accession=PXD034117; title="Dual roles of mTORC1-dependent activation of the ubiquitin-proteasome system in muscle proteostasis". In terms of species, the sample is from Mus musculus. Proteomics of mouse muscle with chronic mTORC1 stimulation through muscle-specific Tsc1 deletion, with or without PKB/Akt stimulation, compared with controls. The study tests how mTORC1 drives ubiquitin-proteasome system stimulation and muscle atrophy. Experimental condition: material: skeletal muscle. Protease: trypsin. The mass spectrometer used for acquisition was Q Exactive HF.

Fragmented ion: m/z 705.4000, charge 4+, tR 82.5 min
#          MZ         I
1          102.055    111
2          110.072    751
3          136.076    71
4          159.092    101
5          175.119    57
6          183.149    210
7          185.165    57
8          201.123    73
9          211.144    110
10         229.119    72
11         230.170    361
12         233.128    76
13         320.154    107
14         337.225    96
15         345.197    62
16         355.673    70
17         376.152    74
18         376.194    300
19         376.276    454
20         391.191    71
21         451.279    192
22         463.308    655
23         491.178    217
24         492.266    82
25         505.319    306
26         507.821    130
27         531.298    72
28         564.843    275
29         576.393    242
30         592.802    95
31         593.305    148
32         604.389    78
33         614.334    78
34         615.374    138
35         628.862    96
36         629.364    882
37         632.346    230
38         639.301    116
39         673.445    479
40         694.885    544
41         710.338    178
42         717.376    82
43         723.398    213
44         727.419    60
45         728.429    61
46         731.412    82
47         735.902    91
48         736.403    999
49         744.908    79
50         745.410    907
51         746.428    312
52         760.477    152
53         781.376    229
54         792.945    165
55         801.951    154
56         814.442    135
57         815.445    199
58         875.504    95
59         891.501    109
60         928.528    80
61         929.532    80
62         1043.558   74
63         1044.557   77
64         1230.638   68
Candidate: (+229.16)-NK(+229.16)AEINEMTIIVEDSPLSK(+229.16) (90%)
Mods: a TMT 6/10/11-plex tag on the N-terminus, a TMT 6/10/11-plex tag on K2 and a TMT 6/10/11-plex tag on K19; Molecular formula: C115[13C]12H215N26[15N]3O39S; Theoretical neutral mass: 2817.5766 Da; Precursor mass error: -2.0 ppm; Matched intensity: 57%; Cleavages seen: 13 of 18; Protein match: Kelch-like protein 31 (Klhl31, Q8BWA5); Organism: Mus musculus; Order taken from the database: N1-E4, I11-E13
Labelled peaks:
b9-H2O 2+ 736.403
b9 2+ 745.410
b7 2+ 629.364
y2 463.308
b8 2+ 694.885
y4 673.445
y1 376.276
whole tag 230.170
b6 2+ 564.843
y3 576.393
internal PL-CO 183.149
b4 2+ 451.279
b10-H2O 2+ 792.945
b10 2+ 801.951
y5 760.477
b5 2+ 507.821
imm(E) 102.055
internal PL 211.144
y4 2+ 337.225
y6 875.504
internal LS 201.123
internal VE 229.119
Likely interfering peptide: (+229.16)-DSVTLHWDLPLIDGGSR (3+), giving y1 175.119, y4 376.194, b3 531.298, b4 632.346, y8 814.442